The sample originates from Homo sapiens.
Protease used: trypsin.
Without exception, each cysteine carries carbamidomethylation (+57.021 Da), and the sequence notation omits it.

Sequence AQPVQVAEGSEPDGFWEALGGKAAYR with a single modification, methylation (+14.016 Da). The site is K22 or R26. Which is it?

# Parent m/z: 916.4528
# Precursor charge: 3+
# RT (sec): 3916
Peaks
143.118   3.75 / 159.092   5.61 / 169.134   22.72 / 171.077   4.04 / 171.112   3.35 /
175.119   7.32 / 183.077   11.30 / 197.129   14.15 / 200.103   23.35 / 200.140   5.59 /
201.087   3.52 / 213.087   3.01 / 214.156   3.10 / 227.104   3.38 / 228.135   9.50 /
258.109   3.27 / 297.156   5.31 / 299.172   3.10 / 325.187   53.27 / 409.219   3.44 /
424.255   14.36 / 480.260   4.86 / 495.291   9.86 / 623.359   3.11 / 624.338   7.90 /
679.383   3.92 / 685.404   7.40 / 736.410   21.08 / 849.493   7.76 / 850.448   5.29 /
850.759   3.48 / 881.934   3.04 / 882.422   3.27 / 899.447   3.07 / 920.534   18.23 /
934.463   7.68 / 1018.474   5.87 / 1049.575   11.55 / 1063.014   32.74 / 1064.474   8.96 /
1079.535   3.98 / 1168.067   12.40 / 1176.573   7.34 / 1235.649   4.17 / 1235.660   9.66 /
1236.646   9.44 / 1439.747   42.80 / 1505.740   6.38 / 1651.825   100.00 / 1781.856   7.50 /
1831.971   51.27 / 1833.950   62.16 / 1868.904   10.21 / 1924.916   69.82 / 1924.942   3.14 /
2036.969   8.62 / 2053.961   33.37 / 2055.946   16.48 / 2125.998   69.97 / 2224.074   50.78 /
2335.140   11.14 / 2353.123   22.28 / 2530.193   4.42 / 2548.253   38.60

The answer is K22, corresponding to AQPVQVAEGSEPDGFWEALGGK[Methyl]AAYR. The ion evidence from y1 at 175.119, y3 at 409.219 and y4 at 480.260 matches a modified K22 and not a modification on R26.

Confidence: 85%
Fragment ions:
- int(VA-CO), 143.118
- imm W, 159.092
- int(PV-CO), 169.134
- int(VA), 171.112
- y1, 175.119
- b2-NH3, 183.077
- int(PV), 197.129
- b2, 200.103
- int(GK[Methyl]), 200.140
- int(AE), 201.087
- int(PD), 213.087
- int(K[Methyl]A), 214.156
- int(EP), 227.104
- int(VQ), 228.135
- int(AEG), 258.109
- b3, 297.156
- int(QVA), 299.172
- int(QPV), 325.187
- y3, 409.219
- int(PVQV), 424.255
- y4, 480.260
- int(PVQVA), 495.291
- b6, 623.359
- int(PVQVAE), 624.338
- y6, 679.383
- y7, 736.410
- y8, 849.493
- y16-H2O++, 881.934
- y16-NH3++, 882.422
- y9, 920.534
- y17++, 934.463
- y19-H2O++, 1018.474
- y10, 1049.575
- y20++, 1063.014
- y22-NH3++, 1168.067
- y22++, 1176.573
- y11, 1235.649
- y13, 1439.747
- y15, 1651.825
- y18, 1924.916
- y19, 2053.961
- b21, 2125.998
- y21, 2224.074
- y24, 2548.253